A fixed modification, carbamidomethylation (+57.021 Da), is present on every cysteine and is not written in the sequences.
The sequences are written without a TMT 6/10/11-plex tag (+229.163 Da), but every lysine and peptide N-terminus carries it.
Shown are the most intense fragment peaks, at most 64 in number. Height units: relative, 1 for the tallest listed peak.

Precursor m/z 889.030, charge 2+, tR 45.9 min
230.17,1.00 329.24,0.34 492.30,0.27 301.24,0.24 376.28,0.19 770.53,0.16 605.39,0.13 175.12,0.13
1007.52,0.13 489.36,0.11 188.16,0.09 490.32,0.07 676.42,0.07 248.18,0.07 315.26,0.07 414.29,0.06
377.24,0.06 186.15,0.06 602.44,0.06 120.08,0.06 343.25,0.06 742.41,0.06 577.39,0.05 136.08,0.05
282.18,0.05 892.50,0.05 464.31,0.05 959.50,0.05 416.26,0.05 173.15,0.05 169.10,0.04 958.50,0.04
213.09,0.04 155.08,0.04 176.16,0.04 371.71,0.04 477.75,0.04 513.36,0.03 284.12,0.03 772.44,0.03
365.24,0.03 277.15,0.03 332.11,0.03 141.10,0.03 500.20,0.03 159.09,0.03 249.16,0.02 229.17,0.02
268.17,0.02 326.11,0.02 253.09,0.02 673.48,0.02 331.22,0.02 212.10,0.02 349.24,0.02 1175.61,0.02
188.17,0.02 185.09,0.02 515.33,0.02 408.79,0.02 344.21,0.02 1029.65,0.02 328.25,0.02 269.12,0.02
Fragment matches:
ion	m/z
Imm-Y	136.08
int(PA-CO)	141.10
int(PA)	169.10
int(DP-CO)	185.09
int(DP)	213.09
tag ion	230.17
int(YL-CO)	249.16
int(YL)	277.15
int(PAL)	282.18
int(DPA)	284.12
a1	301.24
b1	329.24
int(TDD)	332.11
y1	376.28
a2	464.31
y2	489.36
b2	492.30
a3	577.39
y3	602.44
b3	605.39
y4	673.48
b4	676.42
y5	770.53
b6	892.50
b7	1007.52
b9	1175.61
Best candidate: VYLATDDPALLK (prob. 0.99)
Mods: only the fixed ones
Molecular formula: C77[13C]8H139N15[15N]2O23
From protein: Alpha-(1,6)-fucosyltransferase (Fut8, Q6EV76)
Location: 404-415
Measured neutral mass: 1776.045 Da
Residues the ladder does not order: T5-D6

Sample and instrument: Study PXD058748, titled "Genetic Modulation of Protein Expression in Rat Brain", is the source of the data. Origin (species): Rattus norvegicus. Sample conditions: material: whole brain. The sample was digested using trypsin. MS2 spectra: HCD, acquired on Orbitrap Fusion.